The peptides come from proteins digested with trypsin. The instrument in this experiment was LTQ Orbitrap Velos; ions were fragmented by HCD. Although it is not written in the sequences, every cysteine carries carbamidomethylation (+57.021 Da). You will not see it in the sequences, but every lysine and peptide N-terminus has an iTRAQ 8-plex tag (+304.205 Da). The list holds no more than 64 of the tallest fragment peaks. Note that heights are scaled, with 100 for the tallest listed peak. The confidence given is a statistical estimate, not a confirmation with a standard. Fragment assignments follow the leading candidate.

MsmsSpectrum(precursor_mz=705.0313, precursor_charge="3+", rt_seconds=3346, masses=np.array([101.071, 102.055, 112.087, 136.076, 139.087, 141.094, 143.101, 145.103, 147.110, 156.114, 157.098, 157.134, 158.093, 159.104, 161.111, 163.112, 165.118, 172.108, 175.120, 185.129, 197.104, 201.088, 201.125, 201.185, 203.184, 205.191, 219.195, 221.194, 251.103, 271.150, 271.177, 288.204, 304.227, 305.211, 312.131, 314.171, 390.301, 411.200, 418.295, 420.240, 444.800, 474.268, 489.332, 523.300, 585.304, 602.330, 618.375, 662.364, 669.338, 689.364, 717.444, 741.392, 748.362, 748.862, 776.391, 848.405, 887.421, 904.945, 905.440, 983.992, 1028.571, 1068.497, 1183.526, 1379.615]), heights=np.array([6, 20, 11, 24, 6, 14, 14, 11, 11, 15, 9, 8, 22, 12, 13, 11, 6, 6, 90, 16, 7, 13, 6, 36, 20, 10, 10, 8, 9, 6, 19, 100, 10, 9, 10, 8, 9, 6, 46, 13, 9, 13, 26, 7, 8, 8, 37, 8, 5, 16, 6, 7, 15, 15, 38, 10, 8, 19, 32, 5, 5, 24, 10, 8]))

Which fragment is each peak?
175.12  y1 +R
288.20  y2 +I
474.27  y4 +GE
602.33  y5 +Q
689.36  y6 +S
776.39  y7 +S
905.44  y8 +E
1068.50  y9 +Y
1183.53  y10 +D
748.36  y13++ +VGR
848.41  y15++ +AE
418.30  b1 +L
489.33  b2 +A
618.38  b3 +E
717.44  b4 +V
523.30  b7++ +GRD
158.09  y1-NH3
271.18  y2-NH3
585.30  y5-NH3
887.42  y8-H2O
1379.62  y12-NH3
1028.57  b7-NH3
904.95  b14-NH3++
390.30  a1
157.10  internal VG
201.09  internal AE
101.07  imm. Q
102.06  imm. E
112.09  imm. R-NH3
136.08  imm. Y
305.21  whole tag
748.86  y13++ M+1

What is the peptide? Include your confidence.
LAEVGRDYESSQGEIR (confident, 99%)

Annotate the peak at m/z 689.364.
Ion: y6. m/z: 689.364. Corresponds to the last 6 residues (SQGEIR), charge 1+.